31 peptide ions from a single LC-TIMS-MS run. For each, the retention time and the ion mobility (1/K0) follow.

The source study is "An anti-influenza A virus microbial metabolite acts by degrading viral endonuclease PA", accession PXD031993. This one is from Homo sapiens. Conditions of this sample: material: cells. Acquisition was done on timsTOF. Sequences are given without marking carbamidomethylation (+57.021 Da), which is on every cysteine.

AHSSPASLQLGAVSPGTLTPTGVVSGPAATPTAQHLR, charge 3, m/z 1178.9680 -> 1/K0 1.152, RT 56.1 min
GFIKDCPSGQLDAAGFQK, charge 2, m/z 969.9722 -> 1/K0 1.182, RT 38.7 min
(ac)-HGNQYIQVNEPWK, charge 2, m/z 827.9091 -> 1/K0 1.060, RT 47.2 min
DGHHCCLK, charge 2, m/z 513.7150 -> 1/K0 0.842, RT 3.9 min
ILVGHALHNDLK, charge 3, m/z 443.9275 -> 1/K0 0.823, RT 19.8 min
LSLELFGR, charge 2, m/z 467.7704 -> 1/K0 0.844, RT 62.8 min
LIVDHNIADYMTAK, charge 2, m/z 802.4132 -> 1/K0 1.076, RT 50.0 min
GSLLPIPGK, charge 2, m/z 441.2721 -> 1/K0 0.793, RT 47.0 min
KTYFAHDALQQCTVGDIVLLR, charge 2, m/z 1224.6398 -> 1/K0 1.334, RT 58.1 min
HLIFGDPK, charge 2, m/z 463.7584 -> 1/K0 0.831, RT 26.0 min
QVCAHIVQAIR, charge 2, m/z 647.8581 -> 1/K0 1.022, RT 24.5 min
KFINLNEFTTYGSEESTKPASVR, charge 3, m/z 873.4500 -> 1/K0 1.096, RT 49.0 min
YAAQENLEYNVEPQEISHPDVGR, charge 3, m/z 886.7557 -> 1/K0 0.989, RT 43.4 min
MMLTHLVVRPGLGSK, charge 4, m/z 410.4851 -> 1/K0 0.805, RT 41.6 min
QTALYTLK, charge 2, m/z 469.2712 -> 1/K0 0.835, RT 29.1 min
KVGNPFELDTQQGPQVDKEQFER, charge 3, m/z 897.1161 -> 1/K0 1.011, RT 42.3 min
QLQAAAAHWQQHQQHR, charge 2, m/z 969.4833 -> 1/K0 1.248, RT 9.1 min
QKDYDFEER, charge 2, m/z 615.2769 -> 1/K0 0.941, RT 13.1 min
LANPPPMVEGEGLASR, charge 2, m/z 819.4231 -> 1/K0 1.129, RT 41.7 min
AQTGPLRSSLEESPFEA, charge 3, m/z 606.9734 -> 1/K0 0.816, RT 41.5 min
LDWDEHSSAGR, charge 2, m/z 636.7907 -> 1/K0 0.934, RT 17.1 min
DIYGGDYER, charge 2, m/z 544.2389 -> 1/K0 0.864, RT 21.5 min
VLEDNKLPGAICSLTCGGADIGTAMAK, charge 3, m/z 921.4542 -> 1/K0 1.033, RT 64.1 min
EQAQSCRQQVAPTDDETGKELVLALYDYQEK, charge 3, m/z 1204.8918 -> 1/K0 1.188, RT 45.5 min
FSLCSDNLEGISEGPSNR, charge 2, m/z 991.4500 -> 1/K0 1.145, RT 51.5 min
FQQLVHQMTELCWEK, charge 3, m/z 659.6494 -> 1/K0 0.861, RT 54.8 min
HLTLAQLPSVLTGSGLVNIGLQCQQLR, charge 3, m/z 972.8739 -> 1/K0 1.038, RT 83.2 min
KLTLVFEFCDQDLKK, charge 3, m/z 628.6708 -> 1/K0 0.908, RT 55.2 min
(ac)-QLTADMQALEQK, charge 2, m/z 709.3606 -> 1/K0 1.011, RT 38.7 min
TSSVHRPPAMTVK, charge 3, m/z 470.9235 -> 1/K0 0.804, RT 9.1 min
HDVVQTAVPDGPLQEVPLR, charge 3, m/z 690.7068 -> 1/K0 0.884, RT 54.7 min